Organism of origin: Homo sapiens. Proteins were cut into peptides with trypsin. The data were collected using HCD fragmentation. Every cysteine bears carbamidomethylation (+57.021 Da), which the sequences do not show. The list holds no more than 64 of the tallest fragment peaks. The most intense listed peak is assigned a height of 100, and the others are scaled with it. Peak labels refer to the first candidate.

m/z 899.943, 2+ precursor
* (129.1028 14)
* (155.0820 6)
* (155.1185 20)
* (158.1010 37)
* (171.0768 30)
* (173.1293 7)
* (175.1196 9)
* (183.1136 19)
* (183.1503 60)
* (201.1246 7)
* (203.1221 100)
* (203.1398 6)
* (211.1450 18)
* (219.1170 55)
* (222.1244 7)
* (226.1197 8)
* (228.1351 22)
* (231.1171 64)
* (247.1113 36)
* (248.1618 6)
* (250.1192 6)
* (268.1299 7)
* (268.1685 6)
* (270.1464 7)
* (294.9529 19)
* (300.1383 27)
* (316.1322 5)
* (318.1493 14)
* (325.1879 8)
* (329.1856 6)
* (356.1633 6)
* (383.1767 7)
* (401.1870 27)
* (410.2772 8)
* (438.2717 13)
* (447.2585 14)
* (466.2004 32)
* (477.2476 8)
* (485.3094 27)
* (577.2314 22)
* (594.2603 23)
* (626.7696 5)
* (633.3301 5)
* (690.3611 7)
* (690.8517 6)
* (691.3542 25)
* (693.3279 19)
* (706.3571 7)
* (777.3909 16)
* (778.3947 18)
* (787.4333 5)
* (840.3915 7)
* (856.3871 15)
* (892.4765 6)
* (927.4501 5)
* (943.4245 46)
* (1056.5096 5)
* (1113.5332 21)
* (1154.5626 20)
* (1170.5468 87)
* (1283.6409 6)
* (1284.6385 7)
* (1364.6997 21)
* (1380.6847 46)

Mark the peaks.
129.1028 y1-H2O
173.1293 int. LS-CO
183.1136 int. LS-H2O
183.1503 int. PI-CO
201.1246 int. LS
203.1221 a2
211.1450 int. PI
228.1351 int. IGG
231.1171 b2
248.1618 y2
268.1685 int. PIG
300.1383 b3-H2O
318.1493 b3
325.1879 int. PIGG
401.1870 b4-H2O
438.2717 int. PIGGL
577.2314 y5-NH3
594.2603 y5
690.8517 y13 2+
693.3279 y6
856.3871 y7
943.4245 y8
1056.5096 y9
1113.5332 y10
1170.5468 y11
1283.6409 y12
1284.6385 y12 13C
1380.6847 y13

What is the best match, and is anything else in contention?
MVSTPIGGLSYVQ[+0.9840]GCTK [confident]

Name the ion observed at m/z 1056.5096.
The identity of the m/z 1056.5096 peak is y9: the last 9 residues (LSYVQGCTK), charge 1+.

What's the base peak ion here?
mz=203.1221; ion=a2; description=the first 2 residues (MV), charge 1+, minus CO

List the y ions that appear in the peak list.
y2, y5, y6, y7, y8, y9, y10, y11, y12 and y13.

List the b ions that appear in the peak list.
b2 and b3.